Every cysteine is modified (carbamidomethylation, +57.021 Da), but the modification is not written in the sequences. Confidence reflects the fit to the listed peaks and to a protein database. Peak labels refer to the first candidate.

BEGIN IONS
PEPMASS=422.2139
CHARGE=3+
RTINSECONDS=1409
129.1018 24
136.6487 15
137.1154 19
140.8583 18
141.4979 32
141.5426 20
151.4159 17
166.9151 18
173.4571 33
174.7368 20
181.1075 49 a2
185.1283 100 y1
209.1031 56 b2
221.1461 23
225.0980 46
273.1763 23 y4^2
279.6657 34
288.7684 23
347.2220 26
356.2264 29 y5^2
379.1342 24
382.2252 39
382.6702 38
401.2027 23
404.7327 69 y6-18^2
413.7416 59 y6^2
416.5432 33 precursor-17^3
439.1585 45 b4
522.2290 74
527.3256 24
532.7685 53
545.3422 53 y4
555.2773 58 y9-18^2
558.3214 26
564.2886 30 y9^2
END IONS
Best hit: HADDDR(+10)PPR(+10)R(+10)
ID confidence: high
PTMs: a heavy SILAC label on R6, a heavy SILAC label on R9 and a heavy SILAC label on R10 | Chemical formula: C31[13C]18H79N9[15N]12O17 | Monoisotopic mass: 1263.6211 Da | Mass error: -1.0 ppm | Share of listed intensity explained: 47% | Backbone bonds with an ion: 6 of 9 | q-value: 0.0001 | Species: Homo sapiens | Order taken from the database: P7-R9

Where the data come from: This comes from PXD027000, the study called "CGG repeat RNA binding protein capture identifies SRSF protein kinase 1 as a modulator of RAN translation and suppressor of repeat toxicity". Sampled organism(s): Homo sapiens. The sample: strain: HEK293T; material: cells; extract: FLAG pull-down of PP7-tagged RNA. Protease: trypsin. Instrument: Orbitrap Fusion, HCD.